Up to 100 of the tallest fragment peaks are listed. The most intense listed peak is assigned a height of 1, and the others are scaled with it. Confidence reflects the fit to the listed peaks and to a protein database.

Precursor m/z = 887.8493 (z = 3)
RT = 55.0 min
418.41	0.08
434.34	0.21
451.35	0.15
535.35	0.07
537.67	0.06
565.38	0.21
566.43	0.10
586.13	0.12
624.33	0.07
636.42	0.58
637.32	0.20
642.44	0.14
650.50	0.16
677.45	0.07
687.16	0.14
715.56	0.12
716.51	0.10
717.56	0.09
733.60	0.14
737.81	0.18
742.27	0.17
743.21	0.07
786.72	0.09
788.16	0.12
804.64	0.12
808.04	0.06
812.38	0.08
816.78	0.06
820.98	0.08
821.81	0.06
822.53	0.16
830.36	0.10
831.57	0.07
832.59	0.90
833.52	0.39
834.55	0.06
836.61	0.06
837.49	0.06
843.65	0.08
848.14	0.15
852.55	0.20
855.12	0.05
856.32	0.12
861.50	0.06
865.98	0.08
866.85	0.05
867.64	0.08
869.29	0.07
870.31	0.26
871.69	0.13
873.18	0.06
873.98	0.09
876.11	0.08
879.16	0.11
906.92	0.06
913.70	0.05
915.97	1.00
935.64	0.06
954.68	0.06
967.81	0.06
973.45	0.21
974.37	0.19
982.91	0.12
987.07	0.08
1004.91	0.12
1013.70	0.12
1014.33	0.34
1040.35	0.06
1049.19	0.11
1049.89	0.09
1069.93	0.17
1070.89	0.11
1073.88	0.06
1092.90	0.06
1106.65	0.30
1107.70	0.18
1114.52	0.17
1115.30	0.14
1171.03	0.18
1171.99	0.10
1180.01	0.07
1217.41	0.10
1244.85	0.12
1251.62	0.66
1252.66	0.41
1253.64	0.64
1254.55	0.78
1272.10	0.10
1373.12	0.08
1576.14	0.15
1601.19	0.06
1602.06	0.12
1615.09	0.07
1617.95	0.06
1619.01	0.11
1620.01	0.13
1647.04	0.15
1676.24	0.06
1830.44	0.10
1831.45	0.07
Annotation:
915.97 y12²⁺
832.59 b5
636.42 b3
833.52 b5 isotope
434.34 b1
565.38 b2
637.32 b3 isotope
1069.93 y4
451.35 y1
687.16 y7²⁺ or b11-H2O²⁺
733.60 b4
715.56 b4-H2O
982.91 y3
586.13 y5²⁺ or b9-H2O²⁺
1013.70 y14²⁺
788.16 y9²⁺ or b13-H2O²⁺
1070.89 y4 isotope
1049.19 y15²⁺
566.43 b2 isotope
1040.35 y15-H2O²⁺
1676.24 y10
Peptide candidates: {"[+304.2071]-EMAPVPGTTTTTTSVK[+304.2071]K[+304.2071]": "secure, 99%"}
Monoisotopic mass: 2660.5240 Da
Mass error: +0.8 ppm
Share of listed intensity explained: 33%
Backbone bonds with an ion: 9 of 16
Residues the ladder does not order: P6-G7, V15-K16

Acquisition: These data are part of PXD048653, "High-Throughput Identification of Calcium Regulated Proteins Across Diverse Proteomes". Organism(s): Homo sapiens. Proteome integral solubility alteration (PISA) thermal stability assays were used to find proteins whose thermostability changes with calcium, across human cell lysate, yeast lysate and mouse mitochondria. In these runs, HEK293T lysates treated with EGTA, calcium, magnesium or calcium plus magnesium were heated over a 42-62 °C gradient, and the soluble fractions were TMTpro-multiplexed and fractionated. Experimental condition: strain: HEK293T; material: cell lysate, soluble fraction after heating; treatment: thermal gradient 42-62 °C (PISA). Protease for the digest: trypsin. Instrument: Orbitrap Eclipse (fragmentation by CID). Fragment tolerance: 0.5 m/z.